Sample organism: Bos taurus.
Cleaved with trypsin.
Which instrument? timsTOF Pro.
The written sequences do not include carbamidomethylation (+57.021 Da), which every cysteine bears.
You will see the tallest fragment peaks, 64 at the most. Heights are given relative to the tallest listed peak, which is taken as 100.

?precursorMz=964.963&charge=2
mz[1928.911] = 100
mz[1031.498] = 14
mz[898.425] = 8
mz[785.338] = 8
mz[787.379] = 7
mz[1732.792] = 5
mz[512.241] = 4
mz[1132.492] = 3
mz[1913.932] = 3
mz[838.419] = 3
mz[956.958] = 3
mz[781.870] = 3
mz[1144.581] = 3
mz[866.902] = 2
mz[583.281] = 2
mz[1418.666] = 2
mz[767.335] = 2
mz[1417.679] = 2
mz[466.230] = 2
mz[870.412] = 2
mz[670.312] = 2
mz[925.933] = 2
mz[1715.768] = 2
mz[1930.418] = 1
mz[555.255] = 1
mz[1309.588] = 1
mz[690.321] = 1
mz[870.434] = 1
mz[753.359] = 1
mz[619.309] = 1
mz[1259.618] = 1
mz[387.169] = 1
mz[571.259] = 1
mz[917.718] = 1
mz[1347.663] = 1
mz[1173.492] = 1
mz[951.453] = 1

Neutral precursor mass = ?
Using (m/z − 1.00728) × 2, the mass is 1927.911 Da.

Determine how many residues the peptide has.
Residue count: 16.

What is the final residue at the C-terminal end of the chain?
Residue: arginine (R).

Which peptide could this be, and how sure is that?
PVWEASDLPFPSHYQR
Confidence: 0.99

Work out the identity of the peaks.
y3 = 466.230; y5 = 690.321; y6 = 787.379; y8 = 1031.498; y9 = 1144.581; y10 = 1259.618; y12 = 1417.679; y14 = 1732.792; y14^2 = 866.902; b4 = 512.241; b5 = 583.281; b6 = 670.312; b7 = 785.338; b8 = 898.425; y14-NH3 = 1715.768; b7-H2O = 767.335; a8 = 870.434; precursor = 1928.911

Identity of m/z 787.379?
You are looking at y6 at m/z 787.379, which corresponds to the last 6 residues (PSHYQR), charge 1+.